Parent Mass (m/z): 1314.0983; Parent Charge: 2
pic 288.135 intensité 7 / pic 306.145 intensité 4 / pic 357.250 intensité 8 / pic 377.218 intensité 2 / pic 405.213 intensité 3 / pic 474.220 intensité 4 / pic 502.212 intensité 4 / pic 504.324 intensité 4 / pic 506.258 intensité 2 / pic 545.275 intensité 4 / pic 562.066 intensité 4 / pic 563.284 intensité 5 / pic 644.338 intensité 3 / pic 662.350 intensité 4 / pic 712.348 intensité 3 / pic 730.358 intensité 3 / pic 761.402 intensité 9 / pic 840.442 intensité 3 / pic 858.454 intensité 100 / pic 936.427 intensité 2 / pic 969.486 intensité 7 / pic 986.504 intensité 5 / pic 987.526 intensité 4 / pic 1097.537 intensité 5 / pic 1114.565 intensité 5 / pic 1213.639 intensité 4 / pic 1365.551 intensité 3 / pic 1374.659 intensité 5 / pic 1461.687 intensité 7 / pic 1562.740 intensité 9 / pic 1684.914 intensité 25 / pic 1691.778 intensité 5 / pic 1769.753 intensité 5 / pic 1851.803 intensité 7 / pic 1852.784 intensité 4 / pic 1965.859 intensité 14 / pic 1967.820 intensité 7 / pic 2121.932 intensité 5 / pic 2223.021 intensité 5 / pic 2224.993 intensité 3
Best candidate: ASFVTGVNC[+57.0215]ETSC[+57.0215]VQ[+0.9840]QPPC[+57.0215]FPLK [strong, 95%]; or ASFVTGVNC[+57.0215]ETSC[+57.0215]VQQ[+0.9840]PPC[+57.0215]FPLK [very weak, 5%]
The site of the modification is ambiguous.
Mods: carbamidomethylation on C9, carbamidomethylation on C13, deamidation on Q15 and carbamidomethylation on C19
Elemental formula: C113H175N29O37S3
Error: -1.7 ppm
Bonds covered: 15 of 22
Organism: Homo sapiens
Residues whose order the peaks leave open: A1-F3, C13-Q15, P18-C19, P21-K23
Peaks accounted for (best match): 288.135 b_3-H2O; 306.145 b_3; 357.250 y_3; 377.218 a_4; 405.213 b_4; 502.212 internal PPC[+57.0215]F; 504.324 y_4; 506.258 b_5; 545.275 b_6-H2O; 563.284 b_6; 644.338 b_7-H2O; 662.350 b_7; 712.348 internal PPC[+57.0215]FPL; 761.402 y_6; 858.454 y_7; 936.427 b_9; 969.486 y_8-NH3; 986.504 y_8; 1374.659 y_11; 1461.687 y_12; 1562.740 y_13; 1691.778 y_14; 1769.753 b_16; 1851.803 y_15; 1965.859 y_16; 2121.932 y_18; 2223.021 y_19

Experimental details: The origin of the sample is Homo sapiens. Protein cleavage by trypsin. Peptide fragmentation: HCD.